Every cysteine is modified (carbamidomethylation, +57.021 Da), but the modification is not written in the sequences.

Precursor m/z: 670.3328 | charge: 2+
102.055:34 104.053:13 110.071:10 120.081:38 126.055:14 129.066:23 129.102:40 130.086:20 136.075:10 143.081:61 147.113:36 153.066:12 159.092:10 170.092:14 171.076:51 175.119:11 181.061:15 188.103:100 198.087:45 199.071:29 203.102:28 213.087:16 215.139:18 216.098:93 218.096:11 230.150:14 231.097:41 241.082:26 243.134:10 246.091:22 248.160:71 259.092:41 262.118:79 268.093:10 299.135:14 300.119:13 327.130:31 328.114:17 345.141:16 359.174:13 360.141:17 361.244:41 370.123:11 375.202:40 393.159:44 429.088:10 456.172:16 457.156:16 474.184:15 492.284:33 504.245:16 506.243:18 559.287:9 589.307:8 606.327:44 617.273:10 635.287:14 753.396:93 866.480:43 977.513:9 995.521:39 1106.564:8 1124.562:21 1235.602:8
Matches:
#1 NTEEIFNMLTK, 0.99
Modifications: none
Explained intensity: 81%
Protein: Transcription elongation factor SPT6 (SUPT6H, Q7KZ85)
Organism: Homo sapiens
Residues the ladder does not order: N1-T2
Fragment assignments: 102.055 imm E | 104.053 imm M | 120.081 imm F | 129.102 y1-H2O | 130.086 y1-NH3 | 147.113 y1 | 188.103 a2 | 198.087 b2-H2O | 199.071 b2-NH3 | 203.102 internal TE-CO | 213.087 internal TE-H2O | 215.139 internal LT | 216.098 b2 | 218.096 internal NM-CO | 230.150 y2-H2O | 231.097 internal TE | 241.082 internal EE-H2O | 243.134 internal EI | 246.091 internal NM | 248.160 y2 | 259.092 internal EE | 262.118 internal FN | 327.130 b3-H2O | 328.114 b3-NH3 | 345.141 b3 | 359.174 internal NML | 360.141 internal TEE | 361.244 y3 | 375.202 internal IFN | 393.159 internal FNM | 456.172 b4-H2O | 457.156 b4-NH3 | 474.184 b4 | 492.284 y4 | 504.245 internal EIFN | 506.243 internal IFNM | 606.327 y5 | 753.396 y6 | 866.480 y7 | 977.513 y8-H2O | 995.521 y8 | 1106.564 y9-H2O | 1124.562 y9

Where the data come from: Taxon: Homo sapiens. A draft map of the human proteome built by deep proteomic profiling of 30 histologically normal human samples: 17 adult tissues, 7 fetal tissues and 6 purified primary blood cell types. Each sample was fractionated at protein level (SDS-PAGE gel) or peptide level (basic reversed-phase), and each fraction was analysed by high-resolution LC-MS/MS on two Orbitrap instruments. Experimental condition: clinical group: histologically normal; time: adult; material: CD4+ T cells; extract: basic reversed-phase peptide fractionation; method: basic reversed-phase fractionation, LTQ Orbitrap Velos; fraction: 19. The fragments were produced by HCD.